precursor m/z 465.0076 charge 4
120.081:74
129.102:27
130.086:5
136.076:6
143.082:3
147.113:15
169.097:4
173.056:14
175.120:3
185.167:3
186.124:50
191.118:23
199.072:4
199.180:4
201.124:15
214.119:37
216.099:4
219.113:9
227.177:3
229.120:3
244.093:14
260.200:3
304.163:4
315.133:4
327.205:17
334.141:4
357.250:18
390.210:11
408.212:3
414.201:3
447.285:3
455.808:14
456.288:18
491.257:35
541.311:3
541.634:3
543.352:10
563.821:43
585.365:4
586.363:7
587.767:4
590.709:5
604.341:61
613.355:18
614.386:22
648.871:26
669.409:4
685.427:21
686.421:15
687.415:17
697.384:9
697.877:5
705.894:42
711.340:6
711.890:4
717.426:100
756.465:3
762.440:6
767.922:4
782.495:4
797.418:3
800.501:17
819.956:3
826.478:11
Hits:
- FADLNAVPRPSKKEER, probability 0.99
Mods: none; Error: +5.8 ppm; Explained intensity: 28%; Observed mass: 1856.001 Da; Stretches of unproven order: F1-A2, P8-E14
Peaks accounted for:
120.081:74 imm F
129.102:27 unknown
130.086:5 unknown
136.076:6 unknown
143.082:3 unknown
147.113:15 unknown
169.097:4 unknown
173.056:14 unknown
175.120:3 y1
185.167:3 unknown
186.124:50 unknown
191.118:23 a2
199.072:4 unknown
199.180:4 unknown
201.124:15 unknown
214.119:37 unknown
216.099:4 unknown
219.113:9 b2
227.177:3 unknown
229.120:3 unknown
244.093:14 unknown
260.200:3 unknown
304.163:4 y2
315.133:4 unknown
327.205:17 unknown
334.141:4 b3
357.250:18 unknown
390.210:11 unknown
408.212:3 unknown
414.201:3 ADLN internal
447.285:3 unknown
455.808:14 unknown
456.288:18 unknown
491.257:35 unknown
541.311:3 unknown
541.634:3 unknown
543.352:10 unknown
563.821:43 y9 2+
585.365:4 unknown
586.363:7 unknown
587.767:4 unknown
590.709:5 unknown
604.341:61 unknown
613.355:18 y10 2+
614.386:22 unknown
648.871:26 y11 2+
669.409:4 unknown
685.427:21 unknown
686.421:15 unknown
687.415:17 unknown
697.384:9 y12-NH3 2+
697.877:5 unknown
705.894:42 y12 2+
711.340:6 unknown
711.890:4 unknown
717.426:100 unknown
756.465:3 unknown
762.440:6 y13 2+
767.922:4 unknown
782.495:4 unknown
797.418:3 unknown
800.501:17 unknown
819.956:3 y14 2+
826.478:11 unknown
Another precursor seems to contribute: NVIITGASR/2 at m/z 465.77, with b2 214.119, b3 327.205, y4 390.210, y5 491.257, y6 604.341, y7 717.426

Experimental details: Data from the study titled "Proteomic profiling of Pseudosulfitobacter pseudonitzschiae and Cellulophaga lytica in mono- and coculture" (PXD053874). The study's record names Cellulophaga lytica and Pseudosulfitobacter pseudonitzschiae. Sample conditions: material: cells from agar colonies; medium: RMAR agar (1.2% agar). Proteolytic enzyme: trypsin. Mass spectrometer Orbitrap Exploris 480, fragmentation HCD.